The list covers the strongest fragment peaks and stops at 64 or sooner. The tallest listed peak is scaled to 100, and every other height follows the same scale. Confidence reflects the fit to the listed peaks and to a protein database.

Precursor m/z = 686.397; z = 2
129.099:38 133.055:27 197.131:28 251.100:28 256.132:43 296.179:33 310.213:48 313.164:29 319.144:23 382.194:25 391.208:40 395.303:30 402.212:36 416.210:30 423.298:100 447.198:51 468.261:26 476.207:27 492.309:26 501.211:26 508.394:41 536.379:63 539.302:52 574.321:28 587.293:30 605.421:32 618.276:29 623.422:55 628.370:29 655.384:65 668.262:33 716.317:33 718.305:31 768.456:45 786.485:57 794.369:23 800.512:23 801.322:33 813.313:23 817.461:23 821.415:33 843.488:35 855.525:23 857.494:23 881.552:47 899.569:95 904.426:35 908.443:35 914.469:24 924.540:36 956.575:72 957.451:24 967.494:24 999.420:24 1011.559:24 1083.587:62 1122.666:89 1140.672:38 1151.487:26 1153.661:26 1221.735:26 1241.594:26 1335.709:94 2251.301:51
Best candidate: LPVLLSYIGPSVN [0.98]
PTMs: none; Chemical formula: C65H106N14O18; Calculated monoisotopic mass: 1370.7810 Da; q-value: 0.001; From protein: NPC intracellular cholesterol transporter 1 (NPC1, O15118); Residues: 1244-1256; Observed mass: 1370.779 Da; Order not fixed by the main ion series: L1-V3, P10-S11, V12-N13
Fragment annotation:
416.210: y4
310.213: b3
423.298: b4
536.379: b5
623.422: b6
786.485: b7
899.569: b8
956.575: b9
1140.672: b11
605.421: b6-H2O
768.456: b7-H2O
881.552: b8-H2O
1122.666: b11-H2O
1221.735: b12-H2O
395.303: a4
508.394: a5

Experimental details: Organism(s): Homo sapiens. Recorded for this sample: run type: fraction series; strain: IHW09013; material: HLA-homozygous B lymphoblastoid cells; medium: RPMI with 15% fetal bovine serum and sodium pyruvate; extract: HLA-DQ-bound peptides (SPVL3 antibody affinity eluate); fraction: RP-HPLC fraction 26. There was no protease digestion in this experiment. The instrument in this experiment was TripleTOF 5600.